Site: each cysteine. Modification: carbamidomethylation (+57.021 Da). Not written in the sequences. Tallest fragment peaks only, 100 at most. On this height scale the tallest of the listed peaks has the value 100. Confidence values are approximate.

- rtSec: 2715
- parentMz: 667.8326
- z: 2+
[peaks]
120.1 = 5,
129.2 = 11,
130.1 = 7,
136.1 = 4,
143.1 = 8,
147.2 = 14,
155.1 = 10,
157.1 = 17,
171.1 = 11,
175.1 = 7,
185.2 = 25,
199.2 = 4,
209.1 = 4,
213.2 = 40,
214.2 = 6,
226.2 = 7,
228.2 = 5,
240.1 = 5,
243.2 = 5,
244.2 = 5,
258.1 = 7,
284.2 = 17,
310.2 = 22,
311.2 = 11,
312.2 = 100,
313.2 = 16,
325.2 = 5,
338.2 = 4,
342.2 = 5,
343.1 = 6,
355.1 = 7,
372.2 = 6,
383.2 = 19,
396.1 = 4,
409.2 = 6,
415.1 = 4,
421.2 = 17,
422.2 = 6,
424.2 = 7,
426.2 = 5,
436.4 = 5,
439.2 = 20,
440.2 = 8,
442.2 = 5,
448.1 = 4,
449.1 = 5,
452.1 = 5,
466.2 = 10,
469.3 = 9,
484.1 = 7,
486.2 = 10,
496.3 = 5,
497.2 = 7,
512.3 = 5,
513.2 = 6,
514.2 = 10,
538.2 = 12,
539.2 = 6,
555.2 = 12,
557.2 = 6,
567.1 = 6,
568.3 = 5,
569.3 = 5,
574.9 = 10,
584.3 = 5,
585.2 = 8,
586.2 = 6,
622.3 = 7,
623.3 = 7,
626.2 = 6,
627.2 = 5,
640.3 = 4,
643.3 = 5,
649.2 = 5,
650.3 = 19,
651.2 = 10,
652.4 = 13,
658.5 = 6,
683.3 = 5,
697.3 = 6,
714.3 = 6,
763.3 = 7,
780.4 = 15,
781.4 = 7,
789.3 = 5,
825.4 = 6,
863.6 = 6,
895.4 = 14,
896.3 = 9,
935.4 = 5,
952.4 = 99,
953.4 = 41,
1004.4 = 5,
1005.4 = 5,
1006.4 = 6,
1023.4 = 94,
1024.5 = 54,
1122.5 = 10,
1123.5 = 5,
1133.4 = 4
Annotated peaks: 312.2 (b3), 952.4 (y8), 1023.4 (y9), 1024.5 (y9 isotope), 953.4 (y8 isotope), 213.2 (b2), 185.2 (a2), 310.2 (y2), 439.2 (y3), 383.2 (b4), 284.2 (a3), 421.2 (y3-H2O), 780.4 (y6), 895.4 (y7), 147.2 (y1), 652.4 (y5), 538.2 (y4), 555.2 (b6), 1122.5 (y10), 763.3 (y6-NH3), 781.4 (y6 isotope), 1006.4 (y9-NH3), 683.3 (b7), 1123.5 (y10 isotope), 1005.4 (y9-H2O), 935.4 (y8-NH3), 136.1 (imm. Y)
Assignment: (fo)-AIVAGDQNVEYK (confidence 85%); else none of these (confidence 15%)
Formula: C58H91N15O21; Monoisotopic mass: 1333.6514 Da; Intensity explained: 58%; Protein's organism: Homo sapiens; Observed mass: 1333.651 Da; Stretches of unproven order: A1-I2

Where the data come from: Sample source (organism): Homo sapiens. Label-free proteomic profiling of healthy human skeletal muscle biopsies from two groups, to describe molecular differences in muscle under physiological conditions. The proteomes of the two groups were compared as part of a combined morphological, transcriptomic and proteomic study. Sample details: material: skeletal muscle biopsy; clinical group: healthy (no neuromuscular disorder); extract: whole tissue protein lysate, tryptic digest. The proteins underwent trypsin digestion. Instrument: Orbitrap Fusion Lumos, HCD. Fragment tolerance: 0.5 m/z.